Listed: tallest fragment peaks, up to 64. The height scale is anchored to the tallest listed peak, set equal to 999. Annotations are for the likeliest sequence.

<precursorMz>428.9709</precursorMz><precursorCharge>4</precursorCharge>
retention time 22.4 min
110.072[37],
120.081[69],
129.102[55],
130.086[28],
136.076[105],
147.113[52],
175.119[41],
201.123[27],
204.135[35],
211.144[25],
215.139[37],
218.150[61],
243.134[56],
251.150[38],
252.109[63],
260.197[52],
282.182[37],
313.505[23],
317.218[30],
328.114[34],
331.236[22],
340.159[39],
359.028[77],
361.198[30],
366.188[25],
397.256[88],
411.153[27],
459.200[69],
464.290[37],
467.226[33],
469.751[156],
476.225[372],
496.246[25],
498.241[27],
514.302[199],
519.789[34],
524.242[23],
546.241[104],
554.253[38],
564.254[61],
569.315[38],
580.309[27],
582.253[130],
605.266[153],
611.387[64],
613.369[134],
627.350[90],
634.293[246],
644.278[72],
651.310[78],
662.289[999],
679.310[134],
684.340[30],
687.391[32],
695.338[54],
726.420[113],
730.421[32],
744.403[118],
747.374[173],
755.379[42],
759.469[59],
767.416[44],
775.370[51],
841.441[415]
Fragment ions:
  147.113 y1
  260.197 y2
  397.256 y3
  611.387 y5
  726.420 y6
  841.441 y7
  469.751 y8++
  313.505 y8+++
  361.198 b3
  476.225 b4
  605.266 b5
  662.289 b6
  775.370 b7
  129.102 y1-H2O
  130.086 y1-NH3
  459.200 b4-NH3
  644.278 b6-H2O
  634.293 a6
  747.374 a7
  211.144 int. LP
  215.139 int. TI
  251.150 int. IH
  328.114 int. PDD
  467.226 int. DTIH
  110.072 immonium H
  120.081 immonium F
Peptide call: RFGDEGLPDDTIHIK - near certain, 99%
Mods: none
Formula: C75H117N21O25
Theoretical neutral mass: 1711.8529 Da
Mass error: +0.9 ppm
Bonds covered: 11 of 14
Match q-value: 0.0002
Neutral mass: 1711.854 Da
Residues whose order the peaks leave open: R1-G3, T11-I12

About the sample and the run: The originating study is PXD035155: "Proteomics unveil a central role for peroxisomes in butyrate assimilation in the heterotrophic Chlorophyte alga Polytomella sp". Organism(s): Polytomella sp. SAG 198.80. Sample details: strain: SAG 198.80; material: cells; medium: HBP medium with butyrate (1 gC/L); time: exponential growth phase. The protease used was trypsin. Mass spectrometer used: Q Exactive HF.